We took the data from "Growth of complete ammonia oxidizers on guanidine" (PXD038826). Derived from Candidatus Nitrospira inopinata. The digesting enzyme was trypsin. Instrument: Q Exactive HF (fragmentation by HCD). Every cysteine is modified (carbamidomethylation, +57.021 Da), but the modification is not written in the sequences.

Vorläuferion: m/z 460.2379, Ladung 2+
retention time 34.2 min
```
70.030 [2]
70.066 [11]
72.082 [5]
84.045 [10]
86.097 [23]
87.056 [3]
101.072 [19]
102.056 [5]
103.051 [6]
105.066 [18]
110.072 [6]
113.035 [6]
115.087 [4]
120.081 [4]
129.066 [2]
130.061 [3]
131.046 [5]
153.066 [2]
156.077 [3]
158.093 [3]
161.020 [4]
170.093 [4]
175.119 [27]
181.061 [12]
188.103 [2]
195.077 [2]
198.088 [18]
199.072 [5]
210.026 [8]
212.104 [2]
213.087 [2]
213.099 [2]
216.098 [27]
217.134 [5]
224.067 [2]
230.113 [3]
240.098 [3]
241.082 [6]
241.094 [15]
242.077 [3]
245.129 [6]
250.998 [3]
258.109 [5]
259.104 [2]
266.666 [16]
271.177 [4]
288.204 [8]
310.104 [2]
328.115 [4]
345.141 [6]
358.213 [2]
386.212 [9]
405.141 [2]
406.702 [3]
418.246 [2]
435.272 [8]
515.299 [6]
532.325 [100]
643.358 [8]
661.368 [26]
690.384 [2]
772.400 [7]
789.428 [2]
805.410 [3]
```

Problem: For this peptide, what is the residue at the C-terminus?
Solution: That is arginine (R).

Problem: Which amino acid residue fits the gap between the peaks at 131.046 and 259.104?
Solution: Here the gap is 128.058, a match for glutamine (Q) with its residue mass of 128.059.

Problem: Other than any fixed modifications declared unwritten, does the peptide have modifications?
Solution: Yes - carbamylation on the N-terminus.

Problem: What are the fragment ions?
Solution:
70.07  immonium P
84.05  immonium E-H2O
86.10  immonium L/I
101.07  immonium Q
102.06  immonium E
103.05  a1
120.08  immonium F
131.05  b1
158.09  y1-NH3
175.12  y1
217.13  internal PF-CO
230.11  internal QE-CO
240.10  internal QE-H2O
241.09  b2-H2O
242.08  b2-NH3
245.13  internal PF
258.11  internal QE
259.10  b2
266.67  y4++
271.18  y2-NH3
288.20  y2
358.21  internal PFL
386.21  y6-H2O++
418.25  y3-NH3
435.27  y3
515.30  y4-NH3
532.33  y4
643.36  y5-H2O
661.37  y5
772.40  y6-NH3
789.43  y6

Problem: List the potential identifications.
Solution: (+43.01)-SQEPFLR (90%)

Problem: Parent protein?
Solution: Ammonia monooxygenase, subunit B (amoB, A0A0S4KWM9), residues 38 to 44.